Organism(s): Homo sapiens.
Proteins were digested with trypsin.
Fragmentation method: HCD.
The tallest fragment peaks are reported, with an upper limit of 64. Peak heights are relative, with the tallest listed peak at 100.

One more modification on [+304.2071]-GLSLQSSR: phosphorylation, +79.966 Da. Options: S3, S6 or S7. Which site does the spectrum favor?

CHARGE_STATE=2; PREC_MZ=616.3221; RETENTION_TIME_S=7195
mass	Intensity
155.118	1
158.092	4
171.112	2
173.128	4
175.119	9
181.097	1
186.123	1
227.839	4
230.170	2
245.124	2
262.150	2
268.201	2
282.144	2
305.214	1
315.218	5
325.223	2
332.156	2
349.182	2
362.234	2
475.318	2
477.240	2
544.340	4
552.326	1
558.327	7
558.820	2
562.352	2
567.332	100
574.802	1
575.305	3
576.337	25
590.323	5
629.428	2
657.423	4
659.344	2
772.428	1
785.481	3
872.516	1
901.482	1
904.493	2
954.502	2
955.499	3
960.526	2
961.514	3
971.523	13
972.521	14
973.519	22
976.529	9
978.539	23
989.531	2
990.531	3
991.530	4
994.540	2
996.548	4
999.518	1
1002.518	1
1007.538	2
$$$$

So it is S3: [+304.2071]-GLS[+79.9663]LQSSR. A modification at S3 accounts for y3 at 349.182, y4 at 477.240 and y5 at 590.323, whereas one at S6 does not. The observation of y2 at 262.150, y3 at 349.182 and y5 at 590.323 is consistent with S3 and inconsistent with S7.

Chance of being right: 99%
Fragment annotation: 175.119 y1; 262.150 y2; 349.182 y3; 477.240 y4; 590.323 y5; 362.234 b1; 475.318 b2; 158.092 y1-NH3; 245.124 y2-NH3; 332.156 y3-NH3; 659.344 y6-H3PO4; 772.428 y7-H3PO4; 544.340 b3-H3PO4; 657.423 b4-H3PO4; 785.481 b5-H3PO4; 872.516 b6-H3PO4; 567.332 precursor-H3PO4(2+); 305.214 whole tag